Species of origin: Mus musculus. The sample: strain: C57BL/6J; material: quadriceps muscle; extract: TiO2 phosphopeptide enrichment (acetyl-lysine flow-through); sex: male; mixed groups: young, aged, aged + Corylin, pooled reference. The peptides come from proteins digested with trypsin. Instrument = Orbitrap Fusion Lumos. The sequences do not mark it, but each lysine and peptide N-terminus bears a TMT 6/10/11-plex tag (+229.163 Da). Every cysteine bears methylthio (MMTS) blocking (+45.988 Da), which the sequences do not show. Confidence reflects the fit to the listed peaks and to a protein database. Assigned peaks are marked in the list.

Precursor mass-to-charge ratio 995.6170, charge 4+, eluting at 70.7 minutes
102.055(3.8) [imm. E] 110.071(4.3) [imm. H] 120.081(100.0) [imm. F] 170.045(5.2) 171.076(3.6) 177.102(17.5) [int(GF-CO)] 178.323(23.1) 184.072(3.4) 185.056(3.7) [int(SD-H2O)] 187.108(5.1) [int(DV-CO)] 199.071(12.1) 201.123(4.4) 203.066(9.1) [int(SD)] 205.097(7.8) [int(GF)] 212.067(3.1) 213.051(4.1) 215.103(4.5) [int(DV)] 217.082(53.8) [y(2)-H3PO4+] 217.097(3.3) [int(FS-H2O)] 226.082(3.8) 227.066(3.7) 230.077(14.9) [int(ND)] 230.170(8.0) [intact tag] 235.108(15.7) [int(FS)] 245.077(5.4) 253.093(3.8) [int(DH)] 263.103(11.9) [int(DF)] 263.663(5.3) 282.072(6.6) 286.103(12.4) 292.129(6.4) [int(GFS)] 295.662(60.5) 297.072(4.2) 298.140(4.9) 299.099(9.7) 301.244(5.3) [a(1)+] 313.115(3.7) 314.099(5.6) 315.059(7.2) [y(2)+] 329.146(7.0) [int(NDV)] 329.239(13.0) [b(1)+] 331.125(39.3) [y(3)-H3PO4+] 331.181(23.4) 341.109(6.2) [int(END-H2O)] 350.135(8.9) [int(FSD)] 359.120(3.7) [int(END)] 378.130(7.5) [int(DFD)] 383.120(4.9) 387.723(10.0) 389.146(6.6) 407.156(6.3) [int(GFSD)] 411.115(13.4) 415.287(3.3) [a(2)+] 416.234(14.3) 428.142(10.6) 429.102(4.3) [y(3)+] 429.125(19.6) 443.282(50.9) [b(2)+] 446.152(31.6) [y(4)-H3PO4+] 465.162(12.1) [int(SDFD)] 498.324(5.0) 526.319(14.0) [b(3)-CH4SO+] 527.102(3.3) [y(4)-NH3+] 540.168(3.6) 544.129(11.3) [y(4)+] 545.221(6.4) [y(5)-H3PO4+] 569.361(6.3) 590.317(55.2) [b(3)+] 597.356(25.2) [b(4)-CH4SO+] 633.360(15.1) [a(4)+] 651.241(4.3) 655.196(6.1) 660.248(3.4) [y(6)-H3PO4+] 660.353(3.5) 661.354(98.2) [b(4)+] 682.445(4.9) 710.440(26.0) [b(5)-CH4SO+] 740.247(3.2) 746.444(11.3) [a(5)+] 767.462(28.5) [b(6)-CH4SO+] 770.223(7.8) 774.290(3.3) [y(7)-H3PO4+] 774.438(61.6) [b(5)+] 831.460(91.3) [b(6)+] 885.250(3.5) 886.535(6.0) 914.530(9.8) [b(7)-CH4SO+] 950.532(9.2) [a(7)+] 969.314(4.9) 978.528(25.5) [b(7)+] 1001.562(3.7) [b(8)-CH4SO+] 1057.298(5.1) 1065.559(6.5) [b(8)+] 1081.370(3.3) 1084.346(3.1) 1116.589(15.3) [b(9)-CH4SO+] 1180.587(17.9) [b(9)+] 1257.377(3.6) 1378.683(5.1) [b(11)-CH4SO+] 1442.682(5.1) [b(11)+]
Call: VNM[Oxidation]ALGFSDFDLS[Phospho]EGDDDDHDGDDAENDVDNS[Phospho]E, 99%
Elemental formula: C151[13C]4H226N39[15N]O77P2S
Calculated monoisotopic mass: 3978.4299 Da
Mass error: +2.3 ppm
Explained intensity: 74%
Bonds covered: 13 of 32
Source protein: Isoform ZAKbeta of Mitogen-activated protein kinase kinase kinase 20 (Map3k20, Q9ESL4-2)
Observed mass: 3978.439 Da